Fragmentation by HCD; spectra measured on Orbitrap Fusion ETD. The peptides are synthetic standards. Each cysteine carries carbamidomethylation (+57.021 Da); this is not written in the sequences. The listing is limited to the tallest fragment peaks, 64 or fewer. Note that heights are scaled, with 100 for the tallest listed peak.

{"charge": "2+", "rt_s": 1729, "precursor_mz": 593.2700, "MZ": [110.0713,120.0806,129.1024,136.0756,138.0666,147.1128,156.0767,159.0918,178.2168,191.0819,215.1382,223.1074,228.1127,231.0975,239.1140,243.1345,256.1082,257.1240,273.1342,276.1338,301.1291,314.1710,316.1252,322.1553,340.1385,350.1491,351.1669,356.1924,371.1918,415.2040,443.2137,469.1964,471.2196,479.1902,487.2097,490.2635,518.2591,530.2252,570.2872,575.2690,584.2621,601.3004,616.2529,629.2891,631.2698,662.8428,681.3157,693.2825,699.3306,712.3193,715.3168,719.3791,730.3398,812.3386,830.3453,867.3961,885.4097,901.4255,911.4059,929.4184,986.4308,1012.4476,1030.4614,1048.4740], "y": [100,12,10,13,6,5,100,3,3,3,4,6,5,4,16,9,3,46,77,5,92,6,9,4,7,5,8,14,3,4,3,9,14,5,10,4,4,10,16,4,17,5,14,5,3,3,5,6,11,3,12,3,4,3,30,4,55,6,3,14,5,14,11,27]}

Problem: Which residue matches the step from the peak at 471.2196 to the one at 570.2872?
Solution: Observed 99.0676, residue mass 99.0684, matched to valine (V).

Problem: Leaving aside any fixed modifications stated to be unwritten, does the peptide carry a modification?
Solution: None to report.

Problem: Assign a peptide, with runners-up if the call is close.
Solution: HYWEVDVTH
Assignment confidence: 99%
Also possible: -

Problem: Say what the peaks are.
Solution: [(110.07, "Imm-H"), (136.08, "Imm-Y"), (138.07, "y1-H2O"), (156.08, "y1"), (159.09, "Imm-W"), (239.11, "y2-H2O"), (257.12, "y2"), (273.13, "a2"), (301.13, "b2"), (314.17, "VDV internal"), (316.13, "WE internal"), (322.16, "YW-CO internal"), (350.15, "YW internal"), (356.19, "y3"), (415.20, "WEV internal"), (443.21, "EVDV internal"), (469.20, "b3-H2O"), (471.22, "y4"), (479.19, "YWE internal"), (487.21, "b3"), (530.23, "WEVD internal"), (570.29, "y5"), (584.26, "parent-H2O++"), (616.25, "b4"), (681.32, "y6-H2O"), (699.33, "y6"), (715.32, "b5"), (812.34, "b6-H2O"), (830.35, "b6"), (867.40, "y7-H2O"), (885.41, "y7"), (901.43, "a7"), (911.41, "b7-H2O"), (929.42, "b7"), (1012.45, "b8-H2O"), (1030.46, "b8"), (1048.47, "y8")]

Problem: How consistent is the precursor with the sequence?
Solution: Computed m/z 593.2698, giving +0.3 ppm error.

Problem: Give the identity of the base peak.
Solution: Peak at m/z 156.0767, assigned y1: the last residue (H), charge 1+.

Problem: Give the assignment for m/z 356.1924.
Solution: The signal at m/z 356.1924 corresponds to y3, namely the last 3 residues (VTH), charge 1+.

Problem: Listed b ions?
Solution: b2, b3, b4, b5, b6, b7 and b8.